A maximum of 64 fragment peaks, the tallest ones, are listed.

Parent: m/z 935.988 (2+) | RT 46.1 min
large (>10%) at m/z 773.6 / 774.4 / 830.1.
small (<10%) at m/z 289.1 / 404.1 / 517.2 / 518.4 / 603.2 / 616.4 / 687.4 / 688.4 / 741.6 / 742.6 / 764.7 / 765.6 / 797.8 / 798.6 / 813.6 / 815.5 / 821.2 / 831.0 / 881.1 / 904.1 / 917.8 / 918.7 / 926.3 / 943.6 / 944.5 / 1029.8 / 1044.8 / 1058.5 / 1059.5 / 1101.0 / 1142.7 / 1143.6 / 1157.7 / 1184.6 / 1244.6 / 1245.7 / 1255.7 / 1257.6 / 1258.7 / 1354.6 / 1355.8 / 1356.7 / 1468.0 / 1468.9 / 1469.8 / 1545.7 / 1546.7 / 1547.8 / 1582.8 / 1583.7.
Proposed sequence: IVLPGM[Oxidation]SVDQQAVIDNR, 0.98
Mods: oxidation on M6 | Matched intensity: 69% | Neutral mass: 1869.961 Da | Residues whose order the peaks leave open: I1-V2, P4-V8, N16-R17
Annotation:
  289.1 y2 +NR
  404.1 y3 +D
  517.2 y4 +I
  616.4 y5 +V
  687.4 y6 +A
  943.6 y8 +QQ
  1058.5 y9 +D
  1545.7 y14
  773.6 y14(2+)
  830.1 y15(2+) +L
  1184.6 b11
  1354.6 b13 +AV
  1468.0 b14 +I
  1582.8 b15 +D
  518.4 y4 iso1
  688.4 y6 iso1
  944.5 y8 iso1
  1059.5 y9 iso1
  1355.8 b13 iso1
  1468.9 b14 iso1
  1546.7 y14 iso1
  1583.7 b15 iso1

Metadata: The sample: run type: fraction series; organism: Methanosaeta and Candidatus Velamenicoccus archaeovorus (enrichment culture); material: cells; medium: methanogenic medium with limonene as carbon source; extract: 10 000 S pellet (10kS cells); fraction: gel slice 02. Digestion enzyme: trypsin. Spectra were recorded on LTQ Orbitrap Velos using CID fragmentation. MS2 resolution: low (0.5 m/z tolerance).